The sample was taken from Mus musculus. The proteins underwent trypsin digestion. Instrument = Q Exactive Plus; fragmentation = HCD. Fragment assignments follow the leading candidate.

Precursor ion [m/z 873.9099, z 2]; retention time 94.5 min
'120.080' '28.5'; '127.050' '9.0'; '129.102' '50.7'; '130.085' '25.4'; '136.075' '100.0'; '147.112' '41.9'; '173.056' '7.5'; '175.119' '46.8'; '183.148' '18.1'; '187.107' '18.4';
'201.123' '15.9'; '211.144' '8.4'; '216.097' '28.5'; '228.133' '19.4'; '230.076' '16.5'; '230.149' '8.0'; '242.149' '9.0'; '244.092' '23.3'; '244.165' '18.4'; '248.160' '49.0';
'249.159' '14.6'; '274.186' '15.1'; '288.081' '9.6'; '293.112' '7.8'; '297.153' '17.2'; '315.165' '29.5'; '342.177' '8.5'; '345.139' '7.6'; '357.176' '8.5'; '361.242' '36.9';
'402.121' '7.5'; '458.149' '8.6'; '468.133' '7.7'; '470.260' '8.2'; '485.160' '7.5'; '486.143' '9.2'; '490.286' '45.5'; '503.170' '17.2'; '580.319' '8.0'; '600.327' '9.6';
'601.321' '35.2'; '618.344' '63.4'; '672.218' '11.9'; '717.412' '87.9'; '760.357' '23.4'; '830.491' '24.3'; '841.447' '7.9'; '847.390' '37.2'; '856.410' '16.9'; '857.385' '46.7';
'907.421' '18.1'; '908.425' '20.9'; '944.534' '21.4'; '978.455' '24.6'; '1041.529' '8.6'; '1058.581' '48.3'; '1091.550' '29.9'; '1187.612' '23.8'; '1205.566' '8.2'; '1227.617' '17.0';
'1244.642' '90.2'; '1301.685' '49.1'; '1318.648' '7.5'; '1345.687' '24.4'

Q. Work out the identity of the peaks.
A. 147.11 (y1+ +K); 248.16 (y2+ +T); 361.24 (y3+ +L); 490.29 (y4+ +E); 618.34 (y5+ +Q); 717.41 (y6+ +V); 830.49 (y7+ +I); 944.53 (y8+ +N); 1058.58 (y9+ +N); 1187.61 (y10+ +E); 1244.64 (y11+ +G); 1345.69 (y12+ +T); 173.06 (b2+ +GD); 288.08 (b3+ +D); 402.12 (b4+ +N); 503.17 (b5+ +T); 129.10 (y1-H2O+); 130.09 (y1-NH3+); 230.15 (y2-H2O+); 600.33 (y5-H2O+); 601.32 (y5-NH3+); 1227.62 (y11-NH3+); 485.16 (b5-H2O+); 486.14 (b5-NH3+); 672.22 (b7-NH3+); 216.10 (int NT); 228.13 (int NI); 230.08 (int DN); 244.09 (int EN); 342.18 (int NNI); 357.18 (int VQE); 470.26 (int IVQE)

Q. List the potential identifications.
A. {"GDDNTGENNIVQELTK": "confident"}

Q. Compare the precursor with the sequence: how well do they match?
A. Theoretical m/z 873.9107; mass error -0.9 ppm.

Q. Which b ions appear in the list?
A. b2, b3, b4 and b5.